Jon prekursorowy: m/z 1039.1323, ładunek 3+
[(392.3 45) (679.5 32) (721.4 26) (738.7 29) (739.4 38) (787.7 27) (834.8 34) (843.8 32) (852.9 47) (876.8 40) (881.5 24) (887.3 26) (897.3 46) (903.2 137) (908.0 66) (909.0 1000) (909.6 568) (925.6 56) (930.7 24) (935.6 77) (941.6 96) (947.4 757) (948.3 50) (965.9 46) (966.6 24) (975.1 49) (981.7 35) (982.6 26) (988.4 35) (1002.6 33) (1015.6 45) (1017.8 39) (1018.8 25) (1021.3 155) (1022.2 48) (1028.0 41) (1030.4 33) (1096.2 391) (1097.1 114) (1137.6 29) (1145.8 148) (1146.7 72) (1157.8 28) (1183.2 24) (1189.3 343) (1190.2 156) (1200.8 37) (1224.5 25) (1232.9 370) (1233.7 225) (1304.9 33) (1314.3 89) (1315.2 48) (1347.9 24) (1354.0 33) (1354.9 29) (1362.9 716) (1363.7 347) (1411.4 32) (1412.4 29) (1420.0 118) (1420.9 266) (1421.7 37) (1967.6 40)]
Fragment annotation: 1015.6 is y8 | 981.7 is y16^2 | 1096.2 is y18^2 +ND | 1145.8 is y19^2 +V | 1189.3 is y20^2 +S | 1232.9 is y21^2 +S | 1314.3 is y22^2 +Y | 1362.9 is y23^2 +P | 909.0 is y23^3 | 1420.0 is y24^2 +D | 947.4 is y24^3 | 392.3 is b3 +LYD | 739.4 is b6 +PYS | 925.6 is b8 +SV | 908.0 is y15-H2O^2 | 721.4 is b6-H2O | 1021.3 is b9-H2O | 903.2 is y23-NH3^3 or y23-H2O^3 | 1022.2 is b9-H2O+i
Sequence: LYDPYSSVNDEEEVEEDSEVQKQQQK
Reliability: very high
Modifications: none; Molecular formula: C131H199N33O55; Mass error: -1.2 ppm; Share of listed intensity explained: 59%; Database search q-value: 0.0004; Measured neutral mass: 3114.375 Da; Residues the ladder does not order: L1-Y2, N9-D10, E11-S18, E19-K26

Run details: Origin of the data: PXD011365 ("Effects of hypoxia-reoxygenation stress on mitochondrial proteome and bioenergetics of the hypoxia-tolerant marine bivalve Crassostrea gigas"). Organism(s): Magallana gigas. Experimental condition: material: gill mitochondria; extract: phosphoprotein-enriched mitochondrial proteins. The sample was digested using trypsin. Expect fragment mass errors of up to 0.5 m/z.